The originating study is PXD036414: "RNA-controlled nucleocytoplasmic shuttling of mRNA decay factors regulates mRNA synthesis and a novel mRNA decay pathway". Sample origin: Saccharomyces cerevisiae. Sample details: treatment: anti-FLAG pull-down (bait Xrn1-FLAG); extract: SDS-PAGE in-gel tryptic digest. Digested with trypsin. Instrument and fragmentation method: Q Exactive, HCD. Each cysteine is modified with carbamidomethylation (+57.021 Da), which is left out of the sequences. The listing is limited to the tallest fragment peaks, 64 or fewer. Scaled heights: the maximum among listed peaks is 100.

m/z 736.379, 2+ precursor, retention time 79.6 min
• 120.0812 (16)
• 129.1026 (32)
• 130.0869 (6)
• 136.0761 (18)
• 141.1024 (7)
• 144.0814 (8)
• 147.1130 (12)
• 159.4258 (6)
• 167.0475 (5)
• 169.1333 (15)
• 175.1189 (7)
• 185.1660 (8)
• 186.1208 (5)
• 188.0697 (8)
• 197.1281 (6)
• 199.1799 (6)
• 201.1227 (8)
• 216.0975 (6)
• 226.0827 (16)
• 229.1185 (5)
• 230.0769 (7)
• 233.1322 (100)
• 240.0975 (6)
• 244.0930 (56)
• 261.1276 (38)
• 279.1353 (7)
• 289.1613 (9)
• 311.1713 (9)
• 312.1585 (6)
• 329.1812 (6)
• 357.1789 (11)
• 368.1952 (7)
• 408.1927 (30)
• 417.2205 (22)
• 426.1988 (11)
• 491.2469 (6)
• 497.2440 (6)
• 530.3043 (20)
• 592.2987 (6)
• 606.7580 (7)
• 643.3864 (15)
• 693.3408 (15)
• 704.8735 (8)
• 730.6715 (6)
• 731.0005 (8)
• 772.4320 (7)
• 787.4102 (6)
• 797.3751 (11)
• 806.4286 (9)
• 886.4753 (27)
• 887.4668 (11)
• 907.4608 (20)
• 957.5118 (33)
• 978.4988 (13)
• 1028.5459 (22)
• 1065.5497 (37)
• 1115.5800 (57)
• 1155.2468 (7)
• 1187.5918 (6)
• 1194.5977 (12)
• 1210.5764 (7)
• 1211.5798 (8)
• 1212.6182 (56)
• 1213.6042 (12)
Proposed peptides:
- ENISAANELIQNR | 99%
Mods: none | Theoretical neutral mass: 1470.7427 Da | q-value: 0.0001 | Protein: GTPase-activating protein GYP5 (GYP5, Q12344) | Location: 768-780 | Residues whose order the peaks leave open: E1-N2
Ion assignments:
mz,ion
175.1189,y1
289.1613,y2
417.2205,y3
530.3043,y4
643.3864,y5
772.4320,y6
886.4753,y7
957.5118,y8
1028.5459,y9
1115.5800,y10
244.0930,b2
357.1789,b3
226.0827,b2-H2O
426.1988,b4-H2O
216.0975,a2
329.1812,a3
Probably mixed in: M(+15.99)IFSATLTTNTEK/2 at m/z 736.87, with y1 147.1130, b2 261.1276, b3 408.1927, y4 491.2469, y6 693.3408, y7 806.4286, y10 1065.5497, y11 1212.6182